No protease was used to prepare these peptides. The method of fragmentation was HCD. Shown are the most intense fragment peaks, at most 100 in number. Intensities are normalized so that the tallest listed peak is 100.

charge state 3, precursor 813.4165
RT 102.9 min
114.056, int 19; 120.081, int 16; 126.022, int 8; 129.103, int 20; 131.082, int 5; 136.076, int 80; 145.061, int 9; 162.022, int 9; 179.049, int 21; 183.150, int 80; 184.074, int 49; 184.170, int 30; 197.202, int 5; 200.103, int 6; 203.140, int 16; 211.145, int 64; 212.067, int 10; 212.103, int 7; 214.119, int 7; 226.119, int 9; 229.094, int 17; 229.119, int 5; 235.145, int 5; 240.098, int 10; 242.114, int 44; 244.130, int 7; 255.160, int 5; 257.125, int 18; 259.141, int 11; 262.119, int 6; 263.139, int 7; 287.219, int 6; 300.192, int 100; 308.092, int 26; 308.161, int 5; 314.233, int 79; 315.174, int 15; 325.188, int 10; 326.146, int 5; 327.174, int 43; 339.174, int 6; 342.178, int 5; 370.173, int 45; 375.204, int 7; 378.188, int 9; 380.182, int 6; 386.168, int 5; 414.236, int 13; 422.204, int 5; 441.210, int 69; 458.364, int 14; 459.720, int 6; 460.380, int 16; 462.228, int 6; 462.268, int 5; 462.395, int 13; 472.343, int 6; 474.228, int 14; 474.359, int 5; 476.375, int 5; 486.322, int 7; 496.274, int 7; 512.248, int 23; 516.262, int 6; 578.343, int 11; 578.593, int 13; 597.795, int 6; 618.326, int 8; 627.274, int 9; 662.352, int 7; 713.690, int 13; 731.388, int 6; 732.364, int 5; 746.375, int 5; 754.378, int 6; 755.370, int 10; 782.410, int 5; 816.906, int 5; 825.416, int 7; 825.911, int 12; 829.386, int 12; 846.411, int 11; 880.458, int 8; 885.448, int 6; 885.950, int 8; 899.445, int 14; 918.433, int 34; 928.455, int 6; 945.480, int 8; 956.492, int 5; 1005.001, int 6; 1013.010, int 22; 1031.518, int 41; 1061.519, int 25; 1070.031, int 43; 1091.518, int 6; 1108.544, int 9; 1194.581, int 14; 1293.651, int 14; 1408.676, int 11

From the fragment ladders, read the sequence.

Charge 3+ and m/z 813.4165 put the neutral mass of the precursor at 2437.228 Da.

In the y series, reading runs from the C-terminus and begins at water plus a proton (19.018):
y2 203.140: +184.122 = a gap, perhaps A + L/I
y3 300.192: +97.052 = P
y4 414.236: +114.044 = N
From the last y ion to the whole peptide (MH+): 2024.00 = residues left unassigned

The b ions, taken from the N-terminus, build up from a proton (1.007):
b1 114.056: +113.049 = A with the terminal +42.01
b2 242.114: +128.058 = Q
b3 370.173: +128.059 = Q
b4 441.210: +71.037 = A
b5 512.248: +71.038 = A
b6 627.274: +115.026 = D
b7 755.370: +128.096 = K
b8 918.433: +163.063 = Y
b9 1031.518: +113.085 = L/I
b10 1194.581: +163.063 = Y
b11 1293.651: +99.070 = V
b12 1408.676: +115.025 = D

b 1408.676 plus y 414.236 differs from the neutral mass plus two protons by 616.33 = residues left unassigned

From these steps alone: [+42.0106]-AQQAADKYLYVD[616.33]NP[184.122]. Any L could be I.

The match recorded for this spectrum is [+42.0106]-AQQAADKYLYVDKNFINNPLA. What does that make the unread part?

- KNFIN: calculated 616.333, observed 616.33
- LA: calculated 184.121, observed 184.122
Peptide mass: 2437.228 Da (calculated).

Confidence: 99%
Labelled peaks: y2 +LA 203.140 | y3 +P 300.192 | y4 +N 414.236 | b1 +[+42.0106]-A 114.056 | b2 +Q 242.114 | b3 +Q 370.173 | b4 +A 441.210 | b5 +A 512.248 | b6 +D 627.274 | b7 +K 755.370 | b7 2+ 378.188 | b8 +Y 918.433 | b8 2+ 459.720 | b9 +L 1031.518 | b9 2+ 516.262 | b10 +Y 1194.581 | b10 2+ 597.795 | b11 +V 1293.651 | b12 +D 1408.676 | b14 2+ +KN 825.911 | b15 2+ +F 899.445 | b17 2+ +IN 1013.010 | b18 2+ +N 1070.031 | y8-NH3 885.448 | b14-H2O 2+ 816.906 | b18-NH3 2+ 1061.519 | a2 214.119 | a3 342.178 | int. PL-CO 183.150 | int. QA 200.103 | int. PL 211.145 | int. NP 212.103 | int. NN 229.094 | int. YV-CO 235.145 | int. DK 244.130 | int. QQ 257.125 | int. NF 262.119 | int. YV 263.139 | int. NPL 325.188 | int. NNP 326.146 | int. NFI 375.204 | int. QAAD 386.168 | F immonium 120.081 | Y immonium 136.076